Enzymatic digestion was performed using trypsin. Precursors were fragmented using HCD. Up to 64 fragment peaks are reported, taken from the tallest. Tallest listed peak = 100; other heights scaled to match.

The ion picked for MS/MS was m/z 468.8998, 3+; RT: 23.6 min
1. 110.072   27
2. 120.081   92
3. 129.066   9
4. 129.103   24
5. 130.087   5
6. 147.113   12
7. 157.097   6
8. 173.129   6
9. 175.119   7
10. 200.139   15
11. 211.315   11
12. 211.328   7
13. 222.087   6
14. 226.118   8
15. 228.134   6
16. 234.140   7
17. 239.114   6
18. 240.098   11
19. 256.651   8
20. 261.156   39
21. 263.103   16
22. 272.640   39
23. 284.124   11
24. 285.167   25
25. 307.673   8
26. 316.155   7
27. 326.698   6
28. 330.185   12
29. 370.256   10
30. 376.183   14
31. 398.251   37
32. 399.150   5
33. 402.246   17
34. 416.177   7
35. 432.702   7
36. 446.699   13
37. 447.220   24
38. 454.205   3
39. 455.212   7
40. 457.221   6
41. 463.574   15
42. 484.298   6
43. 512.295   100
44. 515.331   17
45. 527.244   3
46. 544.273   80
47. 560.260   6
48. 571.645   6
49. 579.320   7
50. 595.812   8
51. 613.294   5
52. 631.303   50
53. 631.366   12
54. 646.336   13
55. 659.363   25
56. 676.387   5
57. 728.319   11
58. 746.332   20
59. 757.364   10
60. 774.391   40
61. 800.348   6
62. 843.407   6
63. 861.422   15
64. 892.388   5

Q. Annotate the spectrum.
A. Imm-F = 120.081, y1-H2O = 129.103, y1-NH3 = 130.087, y1 = 147.113, int LN-CO = 200.139, int LN = 228.134, b4 2+ = 256.651, y2 = 261.156, int FD = 263.103, y5 2+ = 272.640, int PAD = 284.124, b2 = 285.167, y6 2+ = 316.155, b5 2+ = 330.185, a3 = 370.256, y3 = 376.183, b3 = 398.251, y4 = 447.220, a4 = 484.298, b4 = 512.295, y5-NH3 = 527.244, y5 = 544.273, y6-H2O = 613.294, y6 = 631.303, a5 = 631.366, b5 = 659.363, y7-H2O = 728.319, y7 = 746.332, b6-NH3 = 757.364, b6 = 774.391, b7-H2O = 843.407, b7 = 861.422

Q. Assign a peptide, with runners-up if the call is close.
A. RQLNFDSPADNK
Confidence: near certain
Not ruled out: none